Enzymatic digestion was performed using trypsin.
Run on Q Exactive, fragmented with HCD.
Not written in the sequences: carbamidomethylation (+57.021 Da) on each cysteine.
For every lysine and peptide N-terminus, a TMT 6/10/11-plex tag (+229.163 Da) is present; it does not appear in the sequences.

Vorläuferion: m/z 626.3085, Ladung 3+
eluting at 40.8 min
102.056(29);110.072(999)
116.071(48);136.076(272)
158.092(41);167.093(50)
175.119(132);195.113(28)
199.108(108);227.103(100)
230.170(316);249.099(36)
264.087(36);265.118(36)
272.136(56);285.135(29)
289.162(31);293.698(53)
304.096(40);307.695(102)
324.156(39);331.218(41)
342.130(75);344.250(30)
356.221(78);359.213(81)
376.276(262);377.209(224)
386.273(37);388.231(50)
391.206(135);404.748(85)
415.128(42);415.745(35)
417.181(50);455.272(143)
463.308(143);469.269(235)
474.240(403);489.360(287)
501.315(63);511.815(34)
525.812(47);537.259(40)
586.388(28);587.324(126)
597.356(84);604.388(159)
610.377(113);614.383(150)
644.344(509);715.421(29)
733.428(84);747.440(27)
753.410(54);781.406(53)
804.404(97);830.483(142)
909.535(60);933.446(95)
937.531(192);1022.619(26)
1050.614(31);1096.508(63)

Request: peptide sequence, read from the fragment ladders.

Neutral mass 1875.904 Da (precursor m/z 626.3085, 3+).

The y-ion series, read from the C-terminus, with a start of 19.018 (water plus a proton):
y1 175.119: +156.101 = R
y2 289.162: +114.043 = N
y3 388.231: +99.069 = V
y4 501.315: +113.084 = L/I
y? 804.404: +303.089 = a stretch that the mass alone does not identify
y? 933.446: +129.042 = E
y? 1096.508: +163.062 = Y
From the last y ion to the whole peptide (MH+): 780.40 = a stretch that the mass alone does not identify

b ladder as read from the N-terminus, with a proton (1.007) as the base:
b1 359.213: +358.206 = E with the terminal +229.16
b2 474.240: +115.027 = D
b3 587.324: +113.084 = L/I
b4 644.344: +57.020 = G
b5 781.406: +137.062 = H

What the steps support is EDLGHYE(303.089 Da)LVNR; they leave the rest open. I and L are not distinguished.

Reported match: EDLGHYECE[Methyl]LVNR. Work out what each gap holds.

C[Carbamidomethyl]E[Methyl] weighs 303.089, for the gap of 303.089.
Its calculated mass is 1875.899 Da, and the precursor gives 1875.904.

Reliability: 0.90
Annotation: 102.056: immonium E, 110.072: immonium H, 136.076: immonium Y, 158.092: y1-NH3, 175.119: y1, 230.170: cleaved tag, 272.136: y2-NH3, 289.162: y2, 304.096: int. CE[Methyl], 331.218: a1, 356.221: int. E[Methyl]LV, 359.213: b1, 388.231: y3, 391.206: b5++, 417.181: int. CE[Methyl]L, 474.240: b2, 501.315: y4, 537.259: b7++, 587.324: b3, 644.344: b4, 753.410: a5, 781.406: b5, 804.404: y6, 933.446: y7, 1096.508: y8